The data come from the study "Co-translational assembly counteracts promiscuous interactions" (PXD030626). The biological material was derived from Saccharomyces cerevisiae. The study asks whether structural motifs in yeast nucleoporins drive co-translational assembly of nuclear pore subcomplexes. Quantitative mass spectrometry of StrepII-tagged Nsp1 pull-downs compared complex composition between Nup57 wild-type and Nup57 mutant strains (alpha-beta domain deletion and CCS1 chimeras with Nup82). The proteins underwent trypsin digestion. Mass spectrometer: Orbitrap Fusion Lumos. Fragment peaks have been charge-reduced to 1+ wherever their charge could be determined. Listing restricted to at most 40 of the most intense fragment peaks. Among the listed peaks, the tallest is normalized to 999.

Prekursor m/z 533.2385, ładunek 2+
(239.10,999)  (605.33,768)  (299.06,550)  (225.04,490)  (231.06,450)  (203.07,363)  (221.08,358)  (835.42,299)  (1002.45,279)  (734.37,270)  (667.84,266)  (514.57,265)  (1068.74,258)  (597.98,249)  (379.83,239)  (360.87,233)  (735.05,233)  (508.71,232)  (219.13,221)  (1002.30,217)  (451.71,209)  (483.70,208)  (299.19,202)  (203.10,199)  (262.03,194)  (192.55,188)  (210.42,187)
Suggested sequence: DDTENGSLSK - 90%
Explained intensity: 25%; Measured neutral mass: 1064.462 Da; Residues whose order the peaks leave open: N5-K10
Annotation:
605.33	y6
734.37	y7
835.42	y8
231.06	b2
203.07	a2